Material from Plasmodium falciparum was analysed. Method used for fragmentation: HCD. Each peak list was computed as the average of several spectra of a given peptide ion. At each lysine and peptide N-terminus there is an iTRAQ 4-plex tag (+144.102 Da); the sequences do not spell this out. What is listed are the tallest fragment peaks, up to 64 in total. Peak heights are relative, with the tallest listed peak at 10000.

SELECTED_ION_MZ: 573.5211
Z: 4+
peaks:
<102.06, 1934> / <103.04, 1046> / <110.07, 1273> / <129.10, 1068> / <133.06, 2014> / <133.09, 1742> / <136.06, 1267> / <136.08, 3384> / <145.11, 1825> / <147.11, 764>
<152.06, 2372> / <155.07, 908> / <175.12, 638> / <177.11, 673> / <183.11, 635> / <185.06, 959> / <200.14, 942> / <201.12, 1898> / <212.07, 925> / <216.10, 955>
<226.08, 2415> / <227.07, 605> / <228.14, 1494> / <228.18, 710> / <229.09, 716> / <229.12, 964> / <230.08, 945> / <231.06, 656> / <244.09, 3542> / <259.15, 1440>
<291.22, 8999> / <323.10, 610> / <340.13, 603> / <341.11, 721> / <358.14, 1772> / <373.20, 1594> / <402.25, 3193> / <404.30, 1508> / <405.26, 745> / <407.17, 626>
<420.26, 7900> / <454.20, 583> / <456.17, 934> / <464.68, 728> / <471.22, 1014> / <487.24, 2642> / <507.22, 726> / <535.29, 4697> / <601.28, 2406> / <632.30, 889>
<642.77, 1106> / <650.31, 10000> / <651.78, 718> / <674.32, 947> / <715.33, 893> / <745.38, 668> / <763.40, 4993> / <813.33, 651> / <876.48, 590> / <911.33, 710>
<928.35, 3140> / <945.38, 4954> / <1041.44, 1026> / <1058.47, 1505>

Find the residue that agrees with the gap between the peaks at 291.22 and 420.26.
The difference is 129.04, which corresponds to glutamate (E), residue mass 129.04.

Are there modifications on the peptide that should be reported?
No reportable modification.

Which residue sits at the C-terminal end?
K, lysine.

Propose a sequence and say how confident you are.
NNNNNDDINENIIDDEK
P(correct): 99%

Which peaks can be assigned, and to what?
- y4, 650.31
- y1, 291.22
- y2, 420.26
- y5, 763.40
- b7, 945.38
- y3, 535.29
- internal-NE, 244.09
- y2-H2O, 402.25
- b7-NH3, 928.35
- b3, 487.24
- internal-NE-H2O, 226.08
- b4, 601.28
- E immonium, 102.06
- internal-DI-CO, 201.12
- whole tag, 145.11
- internal-NEN, 358.14
- b2, 373.20
- b8, 1058.47
- internal-IN, 228.14
- b1, 259.15
- b8-NH3, 1041.44
- internal-INEN, 471.22
- internal-DI, 229.12
- internal-NE-CO, 216.10
- internal-ND, 230.08
- internal-IN-CO, 200.14
- b5, 715.33
- y4-H2O, 632.30
- internal-NN, 229.09
- y5-H2O, 745.38
- internal-DD, 231.06
- b6-NH3, 813.33
- internal-NEN-H2O, 340.13
- y6, 876.48

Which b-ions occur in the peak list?
b1, b2, b3, b4, b5, b7 and b8.